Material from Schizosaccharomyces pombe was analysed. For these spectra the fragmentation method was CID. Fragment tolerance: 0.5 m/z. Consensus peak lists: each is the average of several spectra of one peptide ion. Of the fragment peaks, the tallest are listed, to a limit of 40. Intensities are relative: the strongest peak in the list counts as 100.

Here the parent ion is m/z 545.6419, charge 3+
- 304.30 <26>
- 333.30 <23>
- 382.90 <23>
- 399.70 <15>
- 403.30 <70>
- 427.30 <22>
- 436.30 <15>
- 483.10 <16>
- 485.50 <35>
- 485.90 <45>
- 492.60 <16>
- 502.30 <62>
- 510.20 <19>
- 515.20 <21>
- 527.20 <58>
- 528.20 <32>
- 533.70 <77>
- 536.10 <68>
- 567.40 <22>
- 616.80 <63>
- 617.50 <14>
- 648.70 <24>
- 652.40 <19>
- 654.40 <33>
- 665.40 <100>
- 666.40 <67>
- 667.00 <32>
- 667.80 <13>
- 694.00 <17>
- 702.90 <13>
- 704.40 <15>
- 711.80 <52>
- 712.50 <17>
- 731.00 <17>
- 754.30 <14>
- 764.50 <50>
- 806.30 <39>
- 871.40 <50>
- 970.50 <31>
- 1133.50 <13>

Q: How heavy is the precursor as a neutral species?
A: With 1.00728 as the proton mass, (m/z − 1.00728) × 3 = 1633.904 Da.

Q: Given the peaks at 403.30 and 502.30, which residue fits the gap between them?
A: The difference is 99.00, which corresponds to valine (V), residue mass 99.07.

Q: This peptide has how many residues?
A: 16 amino acid residues.

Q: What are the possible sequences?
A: VIGIGSGSTVVYVVER
ID confidence: 0.99

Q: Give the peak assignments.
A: {"y2": 304.30, "y3": 403.30, "y4": 502.30, "y5": 665.40, "y5^2": 333.30, "y6": 764.50, "y6^2": 382.90, "y8^2": 483.10, "y14^2": 711.80, "b6": 527.20, "b10": 871.40, "b10^2": 436.30, "b11": 970.50, "b11^2": 485.90, "b12": 1133.50, "b12^2": 567.40, "b13^2": 616.80, "b15^2": 731.00, "y14-H2O^2": 702.90, "b10-H2O^2": 427.30}

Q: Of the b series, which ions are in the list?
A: b6, b10, b11, b12, b13 and b15.